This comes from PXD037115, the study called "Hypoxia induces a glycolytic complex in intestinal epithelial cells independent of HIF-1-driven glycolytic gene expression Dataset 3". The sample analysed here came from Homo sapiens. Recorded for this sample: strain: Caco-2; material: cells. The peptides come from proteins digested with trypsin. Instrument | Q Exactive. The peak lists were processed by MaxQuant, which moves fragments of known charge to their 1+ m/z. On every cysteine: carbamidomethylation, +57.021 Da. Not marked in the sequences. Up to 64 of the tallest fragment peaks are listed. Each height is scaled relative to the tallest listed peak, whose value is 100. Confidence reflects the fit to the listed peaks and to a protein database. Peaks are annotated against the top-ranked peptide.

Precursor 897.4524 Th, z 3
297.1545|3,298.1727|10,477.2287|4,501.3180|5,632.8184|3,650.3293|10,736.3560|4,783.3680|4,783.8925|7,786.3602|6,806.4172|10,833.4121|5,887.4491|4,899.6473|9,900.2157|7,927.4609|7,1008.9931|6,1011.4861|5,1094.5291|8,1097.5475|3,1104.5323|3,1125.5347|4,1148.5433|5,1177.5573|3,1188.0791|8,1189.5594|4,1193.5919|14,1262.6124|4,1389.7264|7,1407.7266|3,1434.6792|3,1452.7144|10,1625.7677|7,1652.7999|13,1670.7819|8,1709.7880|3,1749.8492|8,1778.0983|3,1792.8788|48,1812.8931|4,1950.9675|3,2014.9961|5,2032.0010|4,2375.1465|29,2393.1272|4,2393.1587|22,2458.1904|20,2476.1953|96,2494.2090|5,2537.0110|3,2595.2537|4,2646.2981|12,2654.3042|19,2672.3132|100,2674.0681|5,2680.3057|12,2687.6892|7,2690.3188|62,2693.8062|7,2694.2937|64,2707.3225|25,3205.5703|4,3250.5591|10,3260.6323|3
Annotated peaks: none
Call: unidentified
Measured neutral mass: 2689.335 Da